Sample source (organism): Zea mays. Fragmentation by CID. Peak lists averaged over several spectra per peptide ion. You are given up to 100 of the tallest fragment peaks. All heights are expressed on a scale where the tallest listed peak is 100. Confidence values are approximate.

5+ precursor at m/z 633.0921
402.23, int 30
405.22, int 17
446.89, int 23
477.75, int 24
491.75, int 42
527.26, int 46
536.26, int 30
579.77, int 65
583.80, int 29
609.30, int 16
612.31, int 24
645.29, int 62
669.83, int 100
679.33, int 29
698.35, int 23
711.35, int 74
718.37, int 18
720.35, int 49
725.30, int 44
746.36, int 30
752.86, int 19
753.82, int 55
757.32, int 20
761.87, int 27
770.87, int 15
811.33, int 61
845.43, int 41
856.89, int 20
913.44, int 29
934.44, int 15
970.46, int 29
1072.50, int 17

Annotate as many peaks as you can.
b13++ = 669.83 | b14-H2O++ = 711.35 | y11++ = 579.77 | y12++ = 645.29 | y15++ = 811.33 | y14++ = 753.82 | b14++ = 720.35 | b10++ = 527.26 | y13++ = 725.30 | b9++ = 491.75 | b8 = 845.43 | b7 = 746.36 | y10++ = 536.26 | y4 = 402.23 | y6 = 679.33 | b11++ = 583.80 | y8 = 913.44 | y9 = 970.46 | b15-H2O++ = 761.87 | b12++ = 612.31 | b13+++ = 446.89 | b17++ = 856.89 | a7 = 718.37 | b4 = 405.22 | b6 = 609.30 | b15++ = 770.87

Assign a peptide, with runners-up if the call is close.
1) PGLHGFHVHALGDTTN(+0.98)GC(+57.02)MSTGPHYNPASK (99%)